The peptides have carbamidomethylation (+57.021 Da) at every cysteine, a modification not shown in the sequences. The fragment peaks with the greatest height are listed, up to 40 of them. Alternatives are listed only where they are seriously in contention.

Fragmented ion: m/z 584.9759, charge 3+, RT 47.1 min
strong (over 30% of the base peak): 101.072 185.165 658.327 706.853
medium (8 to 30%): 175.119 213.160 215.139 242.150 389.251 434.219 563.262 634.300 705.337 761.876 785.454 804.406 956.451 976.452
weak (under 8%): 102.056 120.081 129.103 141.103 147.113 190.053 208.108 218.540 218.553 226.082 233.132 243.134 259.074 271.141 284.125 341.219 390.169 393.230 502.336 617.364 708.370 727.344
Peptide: VLQPPK(gg)GDVAAECVR - secure, 99%
PTMs: a diglycine remnant of ubiquitin on K6
Molecular formula: C74H125N23O24S
Precursor mass error: +4.0 ppm
Share of listed intensity explained: 73%
Bonds covered: 10 of 14
Protein's organism: Homo sapiens
Observed mass: 1751.906 Da
Order not fixed by the main ion series: V1-L2, P5-K6, G7-D8, C13-V14
Ions assigned: imm(Q) at 101.07, imm(E) at 102.06, y1 at 175.12, a2 at 185.17, b2 at 213.16, int(LQ) at 242.15, b3 at 341.22, y3 at 434.22, y4 at 563.26, y5 at 634.30, y11++ at 658.33, y6 at 705.34, y12++ at 706.85, int(PPK(gg)GDV) at 708.37, y13-H2O++ at 761.88, y7 at 804.41, y9 at 976.45

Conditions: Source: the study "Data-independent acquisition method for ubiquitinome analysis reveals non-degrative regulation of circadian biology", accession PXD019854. Sample source (organism): Homo sapiens. Sample details: strain: U2OS; material: cells; treatment: MG132 (proteasome inhibitor); dose: 10 µM; time: 4 h; medium: DMEM with 10% fetal bovine serum; extract: diGly (K-ε-GG) antibody enrichment; fraction: pool P1. Cleaved with trypsin. MS instrument: Q Exactive | fragmentation: HCD.